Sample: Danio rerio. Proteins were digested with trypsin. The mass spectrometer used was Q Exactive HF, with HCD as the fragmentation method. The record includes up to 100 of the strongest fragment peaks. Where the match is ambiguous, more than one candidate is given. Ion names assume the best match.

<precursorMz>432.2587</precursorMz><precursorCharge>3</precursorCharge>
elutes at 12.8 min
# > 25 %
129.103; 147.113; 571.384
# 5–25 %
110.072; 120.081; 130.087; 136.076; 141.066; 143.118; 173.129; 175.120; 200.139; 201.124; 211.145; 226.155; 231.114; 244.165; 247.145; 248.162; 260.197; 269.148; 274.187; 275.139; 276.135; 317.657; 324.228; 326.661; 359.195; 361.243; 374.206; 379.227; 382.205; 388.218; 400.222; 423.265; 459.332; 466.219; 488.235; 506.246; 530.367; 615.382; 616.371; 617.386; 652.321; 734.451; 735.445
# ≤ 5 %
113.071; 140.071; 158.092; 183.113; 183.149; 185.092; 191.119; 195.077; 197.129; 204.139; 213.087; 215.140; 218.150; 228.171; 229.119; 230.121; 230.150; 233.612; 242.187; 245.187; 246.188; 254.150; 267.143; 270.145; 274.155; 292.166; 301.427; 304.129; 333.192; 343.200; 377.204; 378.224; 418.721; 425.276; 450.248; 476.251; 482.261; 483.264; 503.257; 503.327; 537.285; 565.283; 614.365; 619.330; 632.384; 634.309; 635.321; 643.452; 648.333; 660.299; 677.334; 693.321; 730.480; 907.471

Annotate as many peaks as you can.
- y1, 147.11
- y4, 459.33
- y5, 530.37
- y6, 643.45
- y7, 730.48
- b4, 466.22
- b4++, 233.61
- b5, 565.28
- b6, 652.32
- b6++, 326.66
- b8++, 418.72
- b9, 907.47
- y1-H2O, 129.10
- y1-NH3, 130.09
- b6-H2O, 634.31
- b6-H2O++, 317.66
- b7-H2O++, 374.21
- imm(H), 110.07

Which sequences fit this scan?
DRHGVSLAALKK
Estimated confidence: high, 98%
Alternatives: none found